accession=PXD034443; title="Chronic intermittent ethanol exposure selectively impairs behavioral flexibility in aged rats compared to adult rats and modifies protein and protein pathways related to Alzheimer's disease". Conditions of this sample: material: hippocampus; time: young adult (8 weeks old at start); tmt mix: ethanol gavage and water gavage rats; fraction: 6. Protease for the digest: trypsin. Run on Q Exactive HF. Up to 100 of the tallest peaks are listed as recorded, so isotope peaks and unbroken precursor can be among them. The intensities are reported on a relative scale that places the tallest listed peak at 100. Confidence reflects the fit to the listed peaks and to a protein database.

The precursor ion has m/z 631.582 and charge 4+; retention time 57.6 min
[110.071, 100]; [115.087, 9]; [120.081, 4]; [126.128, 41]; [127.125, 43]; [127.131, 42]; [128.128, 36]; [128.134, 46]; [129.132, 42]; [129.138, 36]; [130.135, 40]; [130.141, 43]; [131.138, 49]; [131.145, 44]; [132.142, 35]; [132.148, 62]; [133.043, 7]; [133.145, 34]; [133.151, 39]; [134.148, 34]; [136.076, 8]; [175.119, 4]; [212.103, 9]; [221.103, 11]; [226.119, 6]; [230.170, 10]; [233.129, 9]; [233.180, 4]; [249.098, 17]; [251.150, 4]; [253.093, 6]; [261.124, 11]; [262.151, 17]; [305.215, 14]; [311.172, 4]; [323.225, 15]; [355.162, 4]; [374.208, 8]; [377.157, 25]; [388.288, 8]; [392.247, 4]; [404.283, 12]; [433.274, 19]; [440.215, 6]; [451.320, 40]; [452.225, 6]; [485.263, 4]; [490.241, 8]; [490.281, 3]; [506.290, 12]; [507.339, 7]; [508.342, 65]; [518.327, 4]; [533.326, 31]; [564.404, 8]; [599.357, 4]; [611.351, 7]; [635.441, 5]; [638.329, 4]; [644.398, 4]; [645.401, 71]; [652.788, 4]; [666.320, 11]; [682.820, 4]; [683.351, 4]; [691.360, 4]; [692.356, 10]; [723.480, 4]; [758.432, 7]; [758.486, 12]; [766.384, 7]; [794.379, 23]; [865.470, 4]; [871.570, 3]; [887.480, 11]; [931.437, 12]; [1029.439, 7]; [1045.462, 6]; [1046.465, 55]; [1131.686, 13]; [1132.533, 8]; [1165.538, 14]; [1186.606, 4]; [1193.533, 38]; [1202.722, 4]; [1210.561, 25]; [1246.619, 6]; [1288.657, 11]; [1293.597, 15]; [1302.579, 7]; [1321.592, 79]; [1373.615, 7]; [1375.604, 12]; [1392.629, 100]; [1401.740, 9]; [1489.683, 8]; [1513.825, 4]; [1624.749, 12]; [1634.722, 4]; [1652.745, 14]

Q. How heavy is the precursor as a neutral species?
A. Neutral mass = 4 × (m/z − 1.00728) = 2522.299 Da.

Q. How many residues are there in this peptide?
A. 16 residues long.

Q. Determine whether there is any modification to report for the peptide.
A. Yes, this peptide carries a TMTpro tag on the N-terminus, carbamidomethylation on C3 and a TMTpro tag on K16.

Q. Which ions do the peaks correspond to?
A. 110.071 imm(H) | 120.081 imm(F) | 126.128 tag reporter | 127.125 tag reporter | 127.131 tag reporter | 128.128 tag reporter | 128.134 tag reporter | 129.132 tag reporter | 129.138 tag reporter | 130.135 tag reporter | 130.141 tag reporter | 131.138 tag reporter | 131.145 tag reporter | 132.142 tag reporter | 132.148 tag reporter | 133.043 imm(C(cam)) | 133.145 tag reporter | 133.151 tag reporter | 134.148 tag reporter | 136.076 imm(Y) | 233.129 PY-CO internal | 251.150 LH internal | 253.093 HD internal | 261.124 PY internal | 305.215 intact tag | 374.208 PYL internal | 392.247 b1 | 451.320 y1 | 506.290 b2 | 508.342 y2 | 638.329 a3 | 645.401 y3 | 652.788 b8-NH3 2+ | 666.320 b3 | 758.486 y4 | 766.384 a4 | 794.379 b4 | 865.470 y12 2+ | 871.570 y5 | 931.437 b5 | 1029.439 b6-NH3 | 1046.465 b6 | 1131.686 y7 | 1165.538 a7 | 1193.533 b7 | 1202.722 y8 | 1293.597 a8 | 1321.592 b8 | 1375.604 b9-NH3 | 1392.629 b9 | 1489.683 b10 | 1624.749 a11 | 1634.722 b11-H2O | 1652.745 b11

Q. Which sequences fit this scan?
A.
  [TMTpro]-SNC[Carbamidomethyl]QHDFQAPYLLHGK[TMTpro] (prob. 99%)

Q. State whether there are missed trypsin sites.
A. None present.

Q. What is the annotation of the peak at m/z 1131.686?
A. Peak at m/z 1131.686, assigned y7: the last 7 residues (PYLLHGK), charge 1+.

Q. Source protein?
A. MICOS complex subunit Mic10 (Micos10, B2RYW8), residues 56 to 71.